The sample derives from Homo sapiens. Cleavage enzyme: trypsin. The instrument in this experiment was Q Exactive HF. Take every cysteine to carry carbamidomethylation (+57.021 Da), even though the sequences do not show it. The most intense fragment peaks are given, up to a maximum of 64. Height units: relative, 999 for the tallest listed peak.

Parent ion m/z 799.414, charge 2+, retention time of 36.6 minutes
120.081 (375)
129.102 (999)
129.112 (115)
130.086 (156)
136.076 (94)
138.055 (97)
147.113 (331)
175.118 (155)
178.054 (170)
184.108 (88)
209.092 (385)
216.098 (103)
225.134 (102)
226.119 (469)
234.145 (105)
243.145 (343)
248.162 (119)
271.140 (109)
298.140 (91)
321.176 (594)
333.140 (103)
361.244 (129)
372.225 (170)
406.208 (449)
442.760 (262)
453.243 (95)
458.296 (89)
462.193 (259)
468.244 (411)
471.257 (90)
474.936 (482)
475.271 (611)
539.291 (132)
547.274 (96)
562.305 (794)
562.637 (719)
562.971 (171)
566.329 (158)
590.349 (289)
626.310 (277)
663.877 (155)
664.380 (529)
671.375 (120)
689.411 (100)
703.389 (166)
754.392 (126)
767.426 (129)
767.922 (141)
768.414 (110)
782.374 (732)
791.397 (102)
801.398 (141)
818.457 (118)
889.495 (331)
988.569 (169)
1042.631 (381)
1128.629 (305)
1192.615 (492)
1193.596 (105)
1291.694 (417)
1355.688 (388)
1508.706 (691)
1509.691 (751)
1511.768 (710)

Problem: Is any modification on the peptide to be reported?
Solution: Yes. Mods: oxidation on M5 and deamidation on Q8.

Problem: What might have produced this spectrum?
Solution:
* NKYGM(+15.99)VAQ(+0.98)VTQTLK: very strong, 98%

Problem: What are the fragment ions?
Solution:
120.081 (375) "?"
129.102 (999) "y1-H2O"
129.112 (115) "?"
130.086 (156) "y1-NH3"
136.076 (94) "imm(Y)"
138.055 (97) "?"
147.113 (331) "y1"
175.118 (155) "?"
178.054 (170) "?"
184.108 (88) "?"
209.092 (385) "?"
216.098 (103) "?"
225.134 (102) "b2-H2O"
226.119 (469) "b2-NH3"
234.145 (105) "?"
243.145 (343) "b2"
248.162 (119) "?"
271.140 (109) "?"
298.140 (91) "?"
321.176 (594) "?"
333.140 (103) "?"
361.244 (129) "y3"
372.225 (170) "?"
406.208 (449) "b3"
442.760 (262) "?"
453.243 (95) "?"
458.296 (89) "?"
462.193 (259) "?"
468.244 (411) "?"
471.257 (90) "?"
474.936 (482) "?"
475.271 (611) "?"
539.291 (132) "?"
547.274 (96) "?"
562.305 (794) "?"
562.637 (719) "?"
562.971 (171) "?"
566.329 (158) "?"
590.349 (289) "y5"
626.310 (277) "?"
663.877 (155) "?"
664.380 (529) "?"
671.375 (120) "?"
689.411 (100) "y6"
703.389 (166) "?"
754.392 (126) "?"
767.426 (129) "?"
767.922 (141) "?"
768.414 (110) "?"
782.374 (732) "?"
791.397 (102) "?"
801.398 (141) "?"
818.457 (118) "y7"
889.495 (331) "y8"
988.569 (169) "y9"
1042.631 (381) "?"
1128.629 (305) "y11-CH4SO"
1192.615 (492) "y11"
1193.596 (105) "?"
1291.694 (417) "y12-CH4SO"
1355.688 (388) "y12"
1508.706 (691) "?"
1509.691 (751) "?"
1511.768 (710) "?"

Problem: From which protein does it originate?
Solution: Apolipoprotein B-100 (APOB, P04114), residues 274 to 287.

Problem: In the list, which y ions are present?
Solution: y1, y3, y5, y6, y7, y8, y9, y11 and y12.

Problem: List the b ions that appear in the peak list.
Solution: b2 and b3.